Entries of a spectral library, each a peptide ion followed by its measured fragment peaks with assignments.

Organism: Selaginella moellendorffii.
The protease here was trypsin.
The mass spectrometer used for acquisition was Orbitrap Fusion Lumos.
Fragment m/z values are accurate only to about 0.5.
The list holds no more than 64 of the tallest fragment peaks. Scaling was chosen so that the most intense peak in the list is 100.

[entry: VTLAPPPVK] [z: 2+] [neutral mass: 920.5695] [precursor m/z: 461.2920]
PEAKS
mz=201.10 int=10 <b2>
mz=235.20 int=7
mz=263.26 int=8
mz=296.35 int=14 <b3-H2O>
mz=357.25 int=11
mz=359.50 int=8
mz=360.57 int=42
mz=361.25 int=21
mz=361.97 int=7
mz=385.32 int=46 <b4>
mz=386.29 int=9 <b4 13C>
mz=395.33 int=8
mz=415.27 int=8
mz=418.12 int=12
mz=428.89 int=10
mz=438.83 int=12
mz=440.13 int=12
mz=441.50 int=14
mz=442.65 int=12
mz=443.43 int=31
mz=444.38 int=8
mz=445.17 int=36
mz=446.21 int=8
mz=448.68 int=15
mz=449.72 int=29
mz=451.12 int=14
mz=452.12 int=100 <parent-H2O^2>
mz=452.98 int=69
mz=454.67 int=17
mz=483.53 int=12
mz=507.44 int=9
mz=519.54 int=11
mz=520.56 int=9
mz=528.42 int=6
mz=537.46 int=79 <y5>
mz=538.43 int=28 <y5 13C>
mz=555.51 int=9
mz=574.41 int=8
mz=576.31 int=7
mz=577.37 int=10
mz=579.38 int=14 <b6>
mz=591.26 int=97
mz=592.07 int=35
mz=593.24 int=7
mz=608.52 int=29 <y6>
mz=609.50 int=8 <y6 13C>
mz=614.57 int=7
mz=644.54 int=7
mz=654.62 int=6
mz=658.47 int=27 <b7-H2O>
mz=659.53 int=17
mz=660.53 int=24
mz=661.53 int=10
mz=678.61 int=8
mz=719.58 int=6
mz=720.58 int=8
mz=721.63 int=55 <y7>
mz=722.65 int=18 <y7 13C>
mz=729.59 int=8
mz=737.67 int=9
mz=751.55 int=7
mz=766.64 int=11
mz=769.53 int=14
mz=775.58 int=6 <b8>
END
How sure: 0.99

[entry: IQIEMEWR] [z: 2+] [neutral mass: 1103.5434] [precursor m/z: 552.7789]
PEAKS
mz=242.17 int=11 <b2>
mz=355.28 int=4 <b3>
mz=361.29 int=3 <y2>
mz=472.21 int=58
mz=472.84 int=13
mz=477.39 int=3
mz=484.18 int=3
mz=487.60 int=5
mz=490.32 int=8 <y3>
mz=496.45 int=5
mz=509.40 int=3
mz=514.62 int=4
mz=517.22 int=3
mz=521.51 int=8
mz=522.46 int=4
mz=523.31 int=4
mz=525.58 int=4
mz=526.45 int=3
mz=529.67 int=3
mz=531.25 int=3
mz=532.86 int=3
mz=533.55 int=3
mz=534.44 int=6
mz=535.46 int=8
mz=536.85 int=6
mz=538.15 int=3
mz=540.97 int=14
mz=541.81 int=3
mz=542.72 int=5
mz=543.52 int=32 <parent-H2O^2>
mz=544.48 int=19
mz=545.42 int=3
mz=546.52 int=24
mz=603.40 int=3 <y4-H2O>
mz=607.57 int=5
mz=621.53 int=7 <y4>
mz=629.61 int=3
mz=635.82 int=4
mz=643.54 int=6
mz=649.56 int=3
mz=651.83 int=8
mz=655.35 int=3
mz=659.82 int=3
mz=674.72 int=3
mz=676.87 int=3
mz=677.70 int=3
mz=699.76 int=4
mz=707.79 int=100
mz=708.70 int=34
mz=714.60 int=3
mz=723.25 int=3
mz=744.43 int=4 <b6>
mz=745.45 int=4
mz=750.49 int=17 <y5>
mz=751.55 int=6 <y5 13C>
mz=755.63 int=3
mz=756.49 int=3
mz=773.44 int=5
mz=819.92 int=5
mz=830.40 int=8
mz=862.91 int=4
mz=863.59 int=52 <y6>
mz=864.57 int=23 <y6 13C>
mz=879.63 int=4
END
How sure: 0.99